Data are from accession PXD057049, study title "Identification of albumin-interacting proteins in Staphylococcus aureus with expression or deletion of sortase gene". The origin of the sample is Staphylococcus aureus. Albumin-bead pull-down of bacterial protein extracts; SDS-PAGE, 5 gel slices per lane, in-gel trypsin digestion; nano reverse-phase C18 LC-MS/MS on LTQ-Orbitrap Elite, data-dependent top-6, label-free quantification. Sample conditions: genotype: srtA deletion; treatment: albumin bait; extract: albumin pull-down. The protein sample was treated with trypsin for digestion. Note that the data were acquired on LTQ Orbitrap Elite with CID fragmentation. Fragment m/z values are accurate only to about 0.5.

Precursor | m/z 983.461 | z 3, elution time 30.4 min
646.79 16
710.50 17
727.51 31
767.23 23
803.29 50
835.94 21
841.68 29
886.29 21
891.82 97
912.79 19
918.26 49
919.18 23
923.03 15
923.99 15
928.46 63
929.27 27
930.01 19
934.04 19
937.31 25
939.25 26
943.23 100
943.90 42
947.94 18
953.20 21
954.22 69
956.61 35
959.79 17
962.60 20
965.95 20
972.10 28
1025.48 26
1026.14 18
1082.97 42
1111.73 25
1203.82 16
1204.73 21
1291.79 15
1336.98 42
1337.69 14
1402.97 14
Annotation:
mz,ion
710.50,y11++ or y6-NH3
727.51,y6
767.23,y12++ or b6-H2O
891.82,b22+++ or y22+++
918.26,y15++
1025.48,y17++
1082.97,y18++
1111.73,b18++
1203.82,y20++
1291.79,y10
1336.98,y22++ or b22++
Best candidate: YIC[Trioxidation]DNQDTISSKLKEC[Carbamidomethyl]C[Carbamidomethyl]DKPLLEK
Certainty: 0.35
Could also be: none
Observed mass: 2947.361 Da